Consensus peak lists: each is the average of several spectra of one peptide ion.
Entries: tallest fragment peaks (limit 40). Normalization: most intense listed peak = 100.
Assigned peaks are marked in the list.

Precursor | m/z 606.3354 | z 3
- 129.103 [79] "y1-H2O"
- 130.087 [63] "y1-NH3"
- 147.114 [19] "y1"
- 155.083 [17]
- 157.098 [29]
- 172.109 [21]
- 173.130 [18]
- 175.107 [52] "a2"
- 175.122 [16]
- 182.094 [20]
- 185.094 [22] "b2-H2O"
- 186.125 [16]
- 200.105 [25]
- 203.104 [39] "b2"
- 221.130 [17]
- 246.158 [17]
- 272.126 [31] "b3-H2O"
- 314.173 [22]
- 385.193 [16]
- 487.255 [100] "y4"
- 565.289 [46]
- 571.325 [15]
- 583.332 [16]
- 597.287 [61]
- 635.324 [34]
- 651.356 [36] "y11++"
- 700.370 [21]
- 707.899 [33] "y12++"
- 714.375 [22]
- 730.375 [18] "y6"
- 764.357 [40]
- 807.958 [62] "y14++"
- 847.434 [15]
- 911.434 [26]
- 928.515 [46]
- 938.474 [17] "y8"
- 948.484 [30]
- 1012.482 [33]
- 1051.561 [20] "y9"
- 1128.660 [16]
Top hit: TTSILHLLAHKDPNEK, very strong
Chemical formula: C80H133N23O25; Bond coverage: 8 of 15; Protein match: Zinc chaperone YeiR (yeiR, P33030)

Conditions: Organism of origin: Escherichia coli. Note that fragmentation was by HCD.